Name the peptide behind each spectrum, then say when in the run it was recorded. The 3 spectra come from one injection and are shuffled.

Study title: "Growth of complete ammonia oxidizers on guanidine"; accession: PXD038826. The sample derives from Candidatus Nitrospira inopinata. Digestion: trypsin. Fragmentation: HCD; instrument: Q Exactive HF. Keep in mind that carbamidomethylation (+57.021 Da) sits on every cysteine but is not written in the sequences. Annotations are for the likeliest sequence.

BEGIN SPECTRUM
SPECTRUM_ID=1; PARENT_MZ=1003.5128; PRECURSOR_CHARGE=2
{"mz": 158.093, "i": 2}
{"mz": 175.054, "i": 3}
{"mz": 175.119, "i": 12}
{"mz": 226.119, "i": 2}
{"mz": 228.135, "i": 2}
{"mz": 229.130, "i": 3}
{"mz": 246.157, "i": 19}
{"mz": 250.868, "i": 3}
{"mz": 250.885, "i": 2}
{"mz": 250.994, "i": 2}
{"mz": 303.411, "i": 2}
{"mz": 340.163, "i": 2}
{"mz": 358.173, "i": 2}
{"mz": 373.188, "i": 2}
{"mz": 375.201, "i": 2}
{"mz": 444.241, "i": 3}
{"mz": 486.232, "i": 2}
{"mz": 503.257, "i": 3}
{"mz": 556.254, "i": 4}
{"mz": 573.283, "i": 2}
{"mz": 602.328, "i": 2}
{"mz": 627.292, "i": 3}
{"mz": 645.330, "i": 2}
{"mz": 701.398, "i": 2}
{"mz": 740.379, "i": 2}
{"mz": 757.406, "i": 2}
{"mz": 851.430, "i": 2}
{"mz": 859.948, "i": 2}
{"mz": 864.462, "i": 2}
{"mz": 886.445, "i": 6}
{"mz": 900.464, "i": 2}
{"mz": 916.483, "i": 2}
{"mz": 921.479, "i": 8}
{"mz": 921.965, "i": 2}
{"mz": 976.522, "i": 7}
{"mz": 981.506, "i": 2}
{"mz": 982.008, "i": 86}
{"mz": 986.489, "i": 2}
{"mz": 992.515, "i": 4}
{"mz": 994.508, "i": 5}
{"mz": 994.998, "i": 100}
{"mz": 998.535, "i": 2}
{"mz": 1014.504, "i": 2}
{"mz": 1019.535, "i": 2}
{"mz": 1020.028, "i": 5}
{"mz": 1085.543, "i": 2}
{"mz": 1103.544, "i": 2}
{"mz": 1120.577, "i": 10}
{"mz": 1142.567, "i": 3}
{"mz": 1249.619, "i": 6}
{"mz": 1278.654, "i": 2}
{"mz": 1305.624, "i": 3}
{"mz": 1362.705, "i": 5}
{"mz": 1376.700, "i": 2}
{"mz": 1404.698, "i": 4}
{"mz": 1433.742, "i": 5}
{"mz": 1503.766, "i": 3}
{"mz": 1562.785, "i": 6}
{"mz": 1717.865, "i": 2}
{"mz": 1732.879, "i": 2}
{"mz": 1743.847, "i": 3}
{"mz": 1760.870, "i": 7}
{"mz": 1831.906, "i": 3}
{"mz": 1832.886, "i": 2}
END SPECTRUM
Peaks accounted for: [(175.119, "y1+"), (246.157, "y2+"), (375.201, "y3+"), (503.257, "y4+"), (602.328, "y5+"), (701.398, "y6+"), (864.462, "y7+"), (921.479, "y8+"), (992.515, "y9+"), (1120.577, "y10+"), (1249.619, "y11+"), (1362.705, "y12+"), (1433.742, "y13+"), (1562.785, "y14+"), (859.948, "y15++"), (916.483, "y16++"), (175.054, "b1+"), (444.241, "b3+"), (573.283, "b4+"), (757.406, "b6+"), (886.445, "b7+"), (1014.504, "b8+"), (1085.543, "b9+"), (1142.567, "b10+"), (1305.624, "b11+"), (1404.698, "b12+"), (1503.766, "b13+"), (1760.870, "b15+"), (1831.906, "b16+"), (158.093, "y1-NH3+"), (229.130, "y2-NH3+"), (358.173, "y3-NH3+"), (486.232, "y4-NH3+"), (1103.544, "y10-NH3+"), (851.430, "y15-NH3++"), (556.254, "b4-NH3+"), (627.292, "b5-NH3+"), (740.379, "b6-NH3+"), (1743.847, "b15-NH3+"), (1376.700, "a12+"), (1732.879, "a15+"), (994.508, "precursor-H2O++"), (994.998, "precursor-NH3++"), (228.135, "internal VQ")]
Suggested sequence: [Carbamyl]-MIREALEQAGYVVQEAR (prob. 90%)
RT (min): 68.1

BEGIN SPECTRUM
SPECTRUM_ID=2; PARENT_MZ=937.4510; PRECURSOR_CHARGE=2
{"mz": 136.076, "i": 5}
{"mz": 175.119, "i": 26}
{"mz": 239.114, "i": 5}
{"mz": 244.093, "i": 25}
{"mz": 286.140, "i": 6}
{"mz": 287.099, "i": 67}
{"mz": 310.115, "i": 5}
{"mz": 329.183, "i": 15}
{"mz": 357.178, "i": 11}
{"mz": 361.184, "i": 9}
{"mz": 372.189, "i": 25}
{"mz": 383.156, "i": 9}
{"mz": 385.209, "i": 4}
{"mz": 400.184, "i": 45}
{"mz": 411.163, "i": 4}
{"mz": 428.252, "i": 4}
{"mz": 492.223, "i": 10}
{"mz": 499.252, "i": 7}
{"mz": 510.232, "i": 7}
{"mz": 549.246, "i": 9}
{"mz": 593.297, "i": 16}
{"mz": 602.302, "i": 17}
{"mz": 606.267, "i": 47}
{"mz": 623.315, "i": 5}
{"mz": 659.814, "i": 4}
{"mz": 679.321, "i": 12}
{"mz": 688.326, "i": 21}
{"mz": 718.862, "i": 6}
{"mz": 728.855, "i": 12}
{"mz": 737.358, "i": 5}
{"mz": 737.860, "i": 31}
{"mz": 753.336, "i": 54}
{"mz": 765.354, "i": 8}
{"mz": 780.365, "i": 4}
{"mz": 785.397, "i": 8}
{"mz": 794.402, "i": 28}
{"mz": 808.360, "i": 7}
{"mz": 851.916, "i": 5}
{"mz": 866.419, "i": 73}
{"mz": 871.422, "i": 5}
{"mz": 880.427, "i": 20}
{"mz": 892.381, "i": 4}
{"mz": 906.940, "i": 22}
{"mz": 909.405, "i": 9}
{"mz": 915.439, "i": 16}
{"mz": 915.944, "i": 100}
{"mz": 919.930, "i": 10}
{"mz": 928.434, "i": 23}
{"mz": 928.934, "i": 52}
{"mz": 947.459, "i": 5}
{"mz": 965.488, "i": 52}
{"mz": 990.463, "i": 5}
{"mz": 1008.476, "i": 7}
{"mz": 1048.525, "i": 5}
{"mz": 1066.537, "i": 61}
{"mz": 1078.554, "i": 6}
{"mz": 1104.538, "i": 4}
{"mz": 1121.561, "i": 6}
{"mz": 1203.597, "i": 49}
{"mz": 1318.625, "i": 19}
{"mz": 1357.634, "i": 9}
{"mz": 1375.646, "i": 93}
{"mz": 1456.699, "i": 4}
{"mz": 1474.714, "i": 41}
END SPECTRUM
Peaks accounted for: [(175.119, "y1+"), (361.184, "y3+"), (492.223, "y4+"), (549.246, "y5+"), (606.267, "y6+"), (753.336, "y7+"), (866.419, "y8+"), (965.488, "y9+"), (1066.537, "y10+"), (1203.597, "y11+"), (602.302, "y11++"), (1318.625, "y12+"), (659.814, "y12++"), (1375.646, "y13+"), (688.326, "y13++"), (1474.714, "y14+"), (737.860, "y14++"), (794.402, "y15++"), (851.916, "y16++"), (880.427, "y17++"), (287.099, "b3+"), (400.184, "b4+"), (499.252, "b5+"), (808.360, "b8+"), (909.405, "b9+"), (1008.476, "b10+"), (1121.561, "b11+"), (1048.525, "y10-H2O+"), (593.297, "y11-H2O++"), (1357.634, "y13-H2O+"), (679.321, "y13-H2O++"), (1456.699, "y14-H2O+"), (728.855, "y14-H2O++"), (785.397, "y15-H2O++"), (871.422, "y17-H2O++"), (990.463, "b10-H2O+"), (372.189, "a4+"), (780.365, "a8+"), (928.934, "precursor-NH3++"), (239.114, "internal HT"), (286.140, "internal GDI"), (310.115, "internal GDH"), (385.209, "internal GDIV"), (411.163, "internal GDHT")]
Suggested sequence: [Carbamyl]-AGDIVGDHTVLFGGMGER (prob. 85%) / something else (prob. 15%)
RT (min): 53.6

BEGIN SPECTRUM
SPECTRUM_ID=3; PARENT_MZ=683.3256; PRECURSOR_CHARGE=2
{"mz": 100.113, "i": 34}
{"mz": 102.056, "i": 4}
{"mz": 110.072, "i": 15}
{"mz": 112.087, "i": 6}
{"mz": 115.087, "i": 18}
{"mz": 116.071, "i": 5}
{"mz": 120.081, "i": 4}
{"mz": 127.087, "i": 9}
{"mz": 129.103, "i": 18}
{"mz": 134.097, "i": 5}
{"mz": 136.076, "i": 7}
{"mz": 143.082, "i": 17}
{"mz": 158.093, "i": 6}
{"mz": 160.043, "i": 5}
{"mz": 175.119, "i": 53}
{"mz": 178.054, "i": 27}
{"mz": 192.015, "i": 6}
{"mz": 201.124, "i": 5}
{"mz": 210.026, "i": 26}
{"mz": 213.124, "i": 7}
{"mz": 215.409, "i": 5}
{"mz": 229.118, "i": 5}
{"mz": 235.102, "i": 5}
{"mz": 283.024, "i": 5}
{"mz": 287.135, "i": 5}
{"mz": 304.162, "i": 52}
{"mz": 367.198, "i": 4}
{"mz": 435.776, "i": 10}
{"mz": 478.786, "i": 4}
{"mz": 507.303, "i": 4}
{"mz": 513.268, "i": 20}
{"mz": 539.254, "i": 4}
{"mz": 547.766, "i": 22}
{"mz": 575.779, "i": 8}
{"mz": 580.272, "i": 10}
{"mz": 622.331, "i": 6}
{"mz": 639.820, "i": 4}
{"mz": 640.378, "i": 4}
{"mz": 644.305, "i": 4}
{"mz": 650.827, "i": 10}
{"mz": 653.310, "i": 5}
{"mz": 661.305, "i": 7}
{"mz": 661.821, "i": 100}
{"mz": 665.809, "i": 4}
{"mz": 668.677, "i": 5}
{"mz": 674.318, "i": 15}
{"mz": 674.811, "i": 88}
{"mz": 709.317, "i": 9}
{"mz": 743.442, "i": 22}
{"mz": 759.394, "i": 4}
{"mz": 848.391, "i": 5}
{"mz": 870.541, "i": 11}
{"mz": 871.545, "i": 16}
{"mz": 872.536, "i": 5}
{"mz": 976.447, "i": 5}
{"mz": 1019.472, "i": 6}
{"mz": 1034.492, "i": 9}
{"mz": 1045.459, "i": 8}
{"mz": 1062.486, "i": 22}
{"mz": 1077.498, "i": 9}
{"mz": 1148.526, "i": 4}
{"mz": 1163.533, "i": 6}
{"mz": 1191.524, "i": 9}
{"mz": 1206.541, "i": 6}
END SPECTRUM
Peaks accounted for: [(175.119, "y1+"), (304.162, "y2+"), (580.272, "y4+"), (709.317, "y5+"), (547.766, "y8++"), (143.082, "b1+"), (1062.486, "b8+"), (1191.524, "b9+"), (158.093, "y1-NH3+"), (287.135, "y2-NH3+"), (848.391, "y6-NH3+"), (976.447, "y7-NH3+"), (1077.498, "y8-NH3+"), (539.254, "y8-NH3++"), (1206.541, "y9-NH3+"), (1045.459, "b8-NH3+"), (115.087, "a1+"), (1034.492, "a8+"), (1163.533, "a9+"), (674.318, "precursor-H2O++"), (674.811, "precursor-NH3++"), (102.056, "imm. E"), (112.087, "imm. R-NH3"), (120.081, "imm. F")]
Suggested sequence: [Carbamyl]-VETQREFEER (prob. 90%)
RT (min): 22.6